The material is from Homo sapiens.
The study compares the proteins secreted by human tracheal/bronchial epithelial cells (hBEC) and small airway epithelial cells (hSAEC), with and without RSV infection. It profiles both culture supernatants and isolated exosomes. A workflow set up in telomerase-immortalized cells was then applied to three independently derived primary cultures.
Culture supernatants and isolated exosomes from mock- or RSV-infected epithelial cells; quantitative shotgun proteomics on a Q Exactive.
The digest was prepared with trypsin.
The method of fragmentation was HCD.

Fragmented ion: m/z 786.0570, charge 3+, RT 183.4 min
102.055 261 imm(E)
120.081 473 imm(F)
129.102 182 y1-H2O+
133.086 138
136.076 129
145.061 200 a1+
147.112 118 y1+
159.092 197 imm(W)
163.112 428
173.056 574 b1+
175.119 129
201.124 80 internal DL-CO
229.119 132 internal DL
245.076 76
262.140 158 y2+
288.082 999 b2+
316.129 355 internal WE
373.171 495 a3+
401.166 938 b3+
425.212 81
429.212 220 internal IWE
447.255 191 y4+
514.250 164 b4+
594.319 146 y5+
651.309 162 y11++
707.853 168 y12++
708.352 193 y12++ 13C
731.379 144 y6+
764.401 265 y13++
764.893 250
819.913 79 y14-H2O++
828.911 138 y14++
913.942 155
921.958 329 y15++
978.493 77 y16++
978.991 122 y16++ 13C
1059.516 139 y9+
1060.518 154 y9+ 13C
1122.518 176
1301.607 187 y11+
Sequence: (carb)-EDLIWELLNQAQEHFGKDK (confidence 99%)
Molecular formula: C105H158N28O34; Intensity explained: 84%; Backbone bonds with an ion: 14 of 18; Source protein: Serotransferrin (TF, P02787); Observed mass: 2355.149 Da; Residues the ladder does not order: N9-Q10, A11-E13, G16-K17